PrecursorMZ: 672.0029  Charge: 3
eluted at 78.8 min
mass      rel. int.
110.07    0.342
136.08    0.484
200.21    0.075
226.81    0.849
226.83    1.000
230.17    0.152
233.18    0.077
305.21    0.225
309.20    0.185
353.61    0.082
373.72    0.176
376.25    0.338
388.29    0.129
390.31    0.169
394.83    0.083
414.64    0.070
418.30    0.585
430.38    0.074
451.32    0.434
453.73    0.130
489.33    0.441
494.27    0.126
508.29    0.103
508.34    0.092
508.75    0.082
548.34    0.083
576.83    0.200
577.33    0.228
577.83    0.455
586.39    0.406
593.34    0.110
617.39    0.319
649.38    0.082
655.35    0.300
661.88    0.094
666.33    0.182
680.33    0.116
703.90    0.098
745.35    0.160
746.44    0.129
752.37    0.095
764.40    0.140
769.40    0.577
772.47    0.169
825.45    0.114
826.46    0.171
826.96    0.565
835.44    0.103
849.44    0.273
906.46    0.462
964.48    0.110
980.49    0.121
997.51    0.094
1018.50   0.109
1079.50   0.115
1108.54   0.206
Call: [TMTpro]-ALQECMQHNFSVFR
Match confidence: 99%
Runners-up: none found
Mods: a TMTpro tag on the N-terminus; Chemical formula: C82[13C]7H137N23[15N]2O24S2; Precursor error: -0.8 ppm; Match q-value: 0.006; Neutral mass: 2012.987 Da; Residues whose order the peaks leave open: S11-R14
Marked peaks: 110.07: H immonium; 305.21: intact tag; 376.25: b1; 453.73: y7(2+); 489.33: b2; 508.29: y4; 508.75: y8-H2O(2+); 617.39: b3; 655.35: y5; 666.33: precursor-NH3(3+); 680.33: b9(2+); 745.35: b10-NH3(2+); 746.44: b4; 752.37: y6-NH3; 769.40: y6; 849.44: b5; 906.46: y7; 980.49: b6; 1108.54: b7

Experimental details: The enzyme used for digestion was trypsin. The instrument used was Orbitrap Fusion Lumos.